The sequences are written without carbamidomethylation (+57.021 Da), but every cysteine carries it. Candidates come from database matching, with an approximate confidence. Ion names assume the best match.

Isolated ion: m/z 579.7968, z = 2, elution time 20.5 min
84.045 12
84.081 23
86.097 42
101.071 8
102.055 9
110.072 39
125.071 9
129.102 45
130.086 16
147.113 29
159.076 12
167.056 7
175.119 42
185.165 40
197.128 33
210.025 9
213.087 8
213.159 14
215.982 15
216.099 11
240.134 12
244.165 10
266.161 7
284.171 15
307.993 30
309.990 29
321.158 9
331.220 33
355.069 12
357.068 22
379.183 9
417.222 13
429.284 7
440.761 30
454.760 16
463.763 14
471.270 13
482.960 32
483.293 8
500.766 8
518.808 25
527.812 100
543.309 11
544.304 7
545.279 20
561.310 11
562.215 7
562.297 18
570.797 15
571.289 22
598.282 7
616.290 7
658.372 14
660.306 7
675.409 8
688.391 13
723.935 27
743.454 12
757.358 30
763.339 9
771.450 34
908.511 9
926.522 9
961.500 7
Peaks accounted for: 175.119 is y1; 331.220 is y2; 543.309 is y4; 500.766 is y8++; 159.076 is b2; 616.290 is b6; 598.282 is b6-H2O; 570.797 is precursor-H2O++; 571.289 is precursor-NH3++; 84.045 is imm(E-H2O); 86.097 is imm(L/I); 101.071 is imm(Q); 102.055 is imm(E)
Rank 1: SASQLEPDRR (0.90)
Formula: C46H79N17O18
Error: +0.1 ppm
Explained intensity: 19%
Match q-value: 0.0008
From protein: BAR/IMD domain-containing adapter protein 2-like 2 (Baiap2l2, Q80Y61)
Location: 284-293
Protein's organism: Mus musculus
Precursor neutral mass: 1157.579 Da

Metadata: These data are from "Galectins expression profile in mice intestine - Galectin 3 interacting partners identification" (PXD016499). The material is from Mus musculus. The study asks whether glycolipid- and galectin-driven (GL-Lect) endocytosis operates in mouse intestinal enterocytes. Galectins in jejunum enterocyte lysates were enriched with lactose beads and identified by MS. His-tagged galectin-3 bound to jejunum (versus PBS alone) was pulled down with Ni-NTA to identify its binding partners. Protein digestion was performed with trypsin. Tandem mass spectra were obtained by HCD.